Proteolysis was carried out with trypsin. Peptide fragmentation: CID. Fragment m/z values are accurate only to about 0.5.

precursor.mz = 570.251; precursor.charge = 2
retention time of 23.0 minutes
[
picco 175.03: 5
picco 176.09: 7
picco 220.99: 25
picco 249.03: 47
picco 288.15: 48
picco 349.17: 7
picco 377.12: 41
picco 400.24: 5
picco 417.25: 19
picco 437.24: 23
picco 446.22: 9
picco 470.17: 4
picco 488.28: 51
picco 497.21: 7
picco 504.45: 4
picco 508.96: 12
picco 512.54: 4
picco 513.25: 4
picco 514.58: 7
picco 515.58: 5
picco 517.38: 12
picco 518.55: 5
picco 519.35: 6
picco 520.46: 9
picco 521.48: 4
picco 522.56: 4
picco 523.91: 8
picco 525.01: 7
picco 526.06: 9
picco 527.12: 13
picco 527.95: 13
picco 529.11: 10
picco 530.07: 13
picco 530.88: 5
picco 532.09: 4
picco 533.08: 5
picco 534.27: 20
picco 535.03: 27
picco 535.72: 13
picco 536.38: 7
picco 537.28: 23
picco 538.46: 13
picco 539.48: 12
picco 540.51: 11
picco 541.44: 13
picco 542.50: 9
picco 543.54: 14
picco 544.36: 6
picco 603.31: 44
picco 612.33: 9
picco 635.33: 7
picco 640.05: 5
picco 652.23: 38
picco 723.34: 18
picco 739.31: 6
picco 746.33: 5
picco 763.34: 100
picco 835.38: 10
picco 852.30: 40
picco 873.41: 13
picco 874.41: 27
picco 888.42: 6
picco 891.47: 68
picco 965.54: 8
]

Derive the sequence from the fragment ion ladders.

Precursor neutral mass is 1138.487 Da (m/z 570.251, charge state 2+).

y series, read from the C-terminus, starting from water plus a proton (19.018):
y1 175.03: +156.01 = R
y2 288.15: +113.12 = L/I
y3 417.25: +129.10 = E
y4 488.28: +71.03 = A
y5 603.31: +115.03 = D
y6 763.34: +160.03 = C(+57.02)
y7 891.47: +128.13 = K/Q
MH+ exceeds the last y ion by 248.02, corresponding to a gap that could be F + T, or M(+15.99) + T

For the b series, read from the N-terminus and start from a proton (1.007):
b2 249.03: +248.02 = a gap that could be F + T, or M(+15.99) + T
b3 377.12: +128.09 = K/Q
b4 537.28: +160.16 = C(+57.02)
b5 652.23: +114.95 = D
b6 723.34: +71.11 = A
b7 852.30: +128.96 = E
End of the b ladder to MH+ - H2O: 269.18 = a gap that could be L/I + R

Reading, N- to C-terminus: [248.02 Da](K/Q)C[+57.0215]DAELR (unresolved stretches are given as masses). I and L are not distinguished.

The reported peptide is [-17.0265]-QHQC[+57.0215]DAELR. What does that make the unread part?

The gap of 248.02 is [-17.0265]-QH, calculated 248.091.
Its calculated mass is 1138.483 Da, and the precursor gives 1138.487.

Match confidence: 99%
Explained peaks: 175.03 -> y1 | 288.15 -> y2 | 417.25 -> y3 | 488.28 -> y4 | 603.31 -> y5 | 763.34 -> y6 | 891.47 -> y7 | 446.22 -> y7 2+ | 249.03 -> b2 | 377.12 -> b3 | 537.28 -> b4 | 652.23 -> b5 | 723.34 -> b6 | 852.30 -> b7 | 400.24 -> y3-NH3 | 746.33 -> y6-NH3 | 873.41 -> y7-H2O | 874.41 -> y7-NH3 | 635.33 -> b5-NH3 | 220.99 -> a2 | 349.17 -> a3